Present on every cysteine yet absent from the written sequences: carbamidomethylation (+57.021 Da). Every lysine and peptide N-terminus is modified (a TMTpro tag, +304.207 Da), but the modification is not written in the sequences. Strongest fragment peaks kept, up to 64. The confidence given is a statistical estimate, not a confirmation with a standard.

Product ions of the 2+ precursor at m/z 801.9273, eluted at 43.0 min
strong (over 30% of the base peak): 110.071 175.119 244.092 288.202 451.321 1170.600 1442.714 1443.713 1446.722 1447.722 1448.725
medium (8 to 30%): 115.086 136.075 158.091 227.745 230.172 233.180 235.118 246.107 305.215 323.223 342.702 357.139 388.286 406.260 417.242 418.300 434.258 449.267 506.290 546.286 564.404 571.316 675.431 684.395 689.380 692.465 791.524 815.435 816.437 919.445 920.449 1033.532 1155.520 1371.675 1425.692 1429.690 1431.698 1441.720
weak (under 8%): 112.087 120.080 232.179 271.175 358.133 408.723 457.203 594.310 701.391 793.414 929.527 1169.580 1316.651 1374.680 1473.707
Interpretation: EHLMLEEELR, 0.99
Chemical formula: C63[13C]7H116N16[15N]2O22S; Precursor mass error: -0.5 ppm; Intensity explained: 27%; From protein: Desmoplakin (DSP, P15924); Species: Homo sapiens; Stretches of unproven order: L5-E6
Peak annotations:
110.071: immonium H
112.087: immonium R-NH3
158.091: y1-NH3
175.119: y1
271.175: y2-NH3
288.202: y2
305.215: cleaved tag
406.260: a1
417.242: y3
434.258: b1
546.286: y4
571.316: b2
684.395: b3
793.414: prec-NH3(2+)
815.435: b4
816.437: b4 M+1
919.445: y7
1169.580: y9

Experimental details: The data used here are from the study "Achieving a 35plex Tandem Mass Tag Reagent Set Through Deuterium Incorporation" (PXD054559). Source species: Homo sapiens. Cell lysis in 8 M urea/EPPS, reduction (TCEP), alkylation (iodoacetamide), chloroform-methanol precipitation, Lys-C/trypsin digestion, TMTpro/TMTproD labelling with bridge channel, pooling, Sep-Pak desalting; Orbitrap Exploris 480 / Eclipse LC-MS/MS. Sample details: material: cells. Proteolysis was carried out with trypsin. Fragmentation = HCD.